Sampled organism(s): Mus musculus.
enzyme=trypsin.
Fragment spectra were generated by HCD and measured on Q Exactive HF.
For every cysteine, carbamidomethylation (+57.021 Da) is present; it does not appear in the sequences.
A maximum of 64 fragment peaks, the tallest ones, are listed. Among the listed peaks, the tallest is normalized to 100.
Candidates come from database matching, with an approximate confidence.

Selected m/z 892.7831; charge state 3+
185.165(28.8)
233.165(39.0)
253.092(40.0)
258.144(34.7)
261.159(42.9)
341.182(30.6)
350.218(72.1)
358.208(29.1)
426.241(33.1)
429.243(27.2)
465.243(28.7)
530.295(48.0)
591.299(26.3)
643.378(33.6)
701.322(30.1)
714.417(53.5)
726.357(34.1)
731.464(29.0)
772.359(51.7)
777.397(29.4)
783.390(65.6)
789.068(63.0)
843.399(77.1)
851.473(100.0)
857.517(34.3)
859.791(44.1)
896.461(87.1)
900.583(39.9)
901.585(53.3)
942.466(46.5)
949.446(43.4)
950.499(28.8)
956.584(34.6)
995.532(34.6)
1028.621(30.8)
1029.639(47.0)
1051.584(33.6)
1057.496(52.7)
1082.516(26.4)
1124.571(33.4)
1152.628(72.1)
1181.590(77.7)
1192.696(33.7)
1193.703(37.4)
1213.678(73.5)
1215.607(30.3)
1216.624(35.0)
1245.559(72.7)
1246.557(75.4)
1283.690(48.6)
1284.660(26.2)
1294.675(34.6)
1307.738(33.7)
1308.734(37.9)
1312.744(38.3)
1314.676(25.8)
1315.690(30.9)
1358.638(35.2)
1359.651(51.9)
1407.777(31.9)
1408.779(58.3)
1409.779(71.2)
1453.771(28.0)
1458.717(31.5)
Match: TAIAKAGYTDQVVIGMDVAASEFYR, 90%
Modifications: none | Chemical formula: C119H186N30O38S | Mass error: +0.4 ppm | Bonds covered: 7 of 24 | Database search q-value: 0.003 | Protein: Alpha-enolase (Eno1, P17182) | Neutral mass: 2675.327 Da | Stretches of unproven order: T1-V13, G15-M16, S21-R25
Ion assignments:
- 843.399: y7
- 1246.557: y11 M+1
- 1245.559: y11
- 1057.496: y9
- 1359.651: y12 M+1
- 772.359: y6
- 942.466: y8
- 1358.638: y12
- 701.322: y5